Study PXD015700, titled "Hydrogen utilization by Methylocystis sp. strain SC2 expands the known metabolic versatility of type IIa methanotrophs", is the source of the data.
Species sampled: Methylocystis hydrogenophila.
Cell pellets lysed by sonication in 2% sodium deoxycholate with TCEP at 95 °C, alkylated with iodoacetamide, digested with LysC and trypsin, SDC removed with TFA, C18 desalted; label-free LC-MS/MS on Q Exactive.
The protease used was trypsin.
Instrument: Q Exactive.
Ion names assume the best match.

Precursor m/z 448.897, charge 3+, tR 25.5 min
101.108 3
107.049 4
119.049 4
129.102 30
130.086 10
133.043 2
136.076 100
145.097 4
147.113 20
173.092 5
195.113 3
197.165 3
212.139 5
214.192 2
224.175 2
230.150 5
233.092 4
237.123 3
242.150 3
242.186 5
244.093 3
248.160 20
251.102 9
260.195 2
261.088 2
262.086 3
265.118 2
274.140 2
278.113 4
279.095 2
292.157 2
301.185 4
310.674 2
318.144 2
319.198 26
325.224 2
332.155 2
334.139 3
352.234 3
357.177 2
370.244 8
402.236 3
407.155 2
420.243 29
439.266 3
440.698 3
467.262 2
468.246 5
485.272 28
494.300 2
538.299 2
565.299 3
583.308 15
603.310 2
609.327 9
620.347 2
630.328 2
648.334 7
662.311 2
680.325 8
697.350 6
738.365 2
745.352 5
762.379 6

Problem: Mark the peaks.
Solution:
- a1, 101.108
- y1-H2O, 129.102
- y1-NH3, 130.086
- imm(Y), 136.076
- int(TA-CO), 145.097
- y1, 147.113
- int(TA), 173.092
- a2, 214.192
- b2-H2O, 224.175
- y2-H2O, 230.150
- int(YT-CO), 237.123
- int(IQ), 242.150
- b2, 242.186
- int(QD), 244.093
- y2, 248.160
- int(DY-CO), 251.102
- int(YT), 265.118
- int(TAT), 274.140
- int(YN), 278.113
- int(DY), 279.095
- y5++, 292.157
- y3-H2O, 301.185
- y3, 319.198
- b3-H2O, 352.234
- int(IQD), 357.177
- b3, 370.244
- y4-H2O, 402.236
- int(QDY), 407.155
- y4, 420.243
- b4-H2O, 467.262
- b4-NH3, 468.246
- b4, 485.272
- y5-H2O, 565.299
- y5, 583.308
- b5-H2O, 630.328
- b5, 648.334
- y6-NH3, 680.325
- y6, 697.350
- b6-NH3, 745.352
- b6, 762.379

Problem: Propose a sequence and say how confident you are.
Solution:
1. KIQDYNYTATK	0.99

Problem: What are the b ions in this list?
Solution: b2, b3, b4, b5 and b6.

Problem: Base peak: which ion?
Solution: At m/z 136.076 the ion is imm(Y), which denotes the immonium ion of tyrosine.

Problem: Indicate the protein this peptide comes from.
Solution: 5,6,7,8-tetrahydromethanopterin hydro-lyase (LMG27198_07850, A0A9W6LT66, Methylocystis echinoides), residues 129 to 139; it is shared, with other genes numbering 1.